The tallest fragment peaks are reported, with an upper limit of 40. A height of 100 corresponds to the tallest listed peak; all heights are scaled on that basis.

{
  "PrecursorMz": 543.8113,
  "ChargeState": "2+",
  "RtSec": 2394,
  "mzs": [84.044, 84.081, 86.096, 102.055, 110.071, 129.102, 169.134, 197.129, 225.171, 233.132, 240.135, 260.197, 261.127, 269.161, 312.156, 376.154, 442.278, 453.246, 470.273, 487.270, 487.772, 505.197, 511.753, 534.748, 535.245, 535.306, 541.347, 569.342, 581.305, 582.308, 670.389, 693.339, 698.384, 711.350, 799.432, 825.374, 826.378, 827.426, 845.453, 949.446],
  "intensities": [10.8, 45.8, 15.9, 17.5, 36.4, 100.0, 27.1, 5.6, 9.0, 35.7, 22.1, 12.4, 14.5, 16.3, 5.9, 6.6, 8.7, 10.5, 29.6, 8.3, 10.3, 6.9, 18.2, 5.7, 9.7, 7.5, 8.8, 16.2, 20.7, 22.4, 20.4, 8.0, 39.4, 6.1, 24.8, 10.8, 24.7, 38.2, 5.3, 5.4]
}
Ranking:
  RLAEVEEKL (99%)
Calculated mass: 1085.6081 Da | Explained intensity: 40% | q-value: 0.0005 | From protein: Centromere-associated protein E (CENPE, Q02224) | Position in protein: 1121-1129 | Observed mass: 1085.608 Da | Order not shown by the fragments: R1-E4, K8-L9
Peaks accounted for:
84.04 → immonium E-18
84.08 → immonium K-17
86.10 → immonium L/I
102.06 → immonium E
260.20 → y2
442.28 → a4
453.25 → b4-17
470.27 → b4
541.35 → a5
569.34 → b5
670.39 → a6
698.38 → b6
799.43 → a7
827.43 → b7
Probable second peptide in the scan: M[+15.9949]LDEPTNHL, charge 2, m/z 543.25; its peaks: b2 261.13, y2 269.16, b3 376.15, b4 505.20, y5 581.31, y7 825.37

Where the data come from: The sample analysed here came from Homo sapiens. Conditions of this sample: run type: fraction series; strain: SK-N-MC expressing HLA-A*02:01; material: cells; health: Ewing sarcoma; treatment: interferon gamma; dose: 100 IU/mL; time: 24 h; extract: HLA class I peptides (bb7.2 immunoprecipitation); fraction: 6. These peptides were analyzed without prior protease digestion. Tandem mass spectra were obtained on Orbitrap Fusion by means of HCD fragmentation.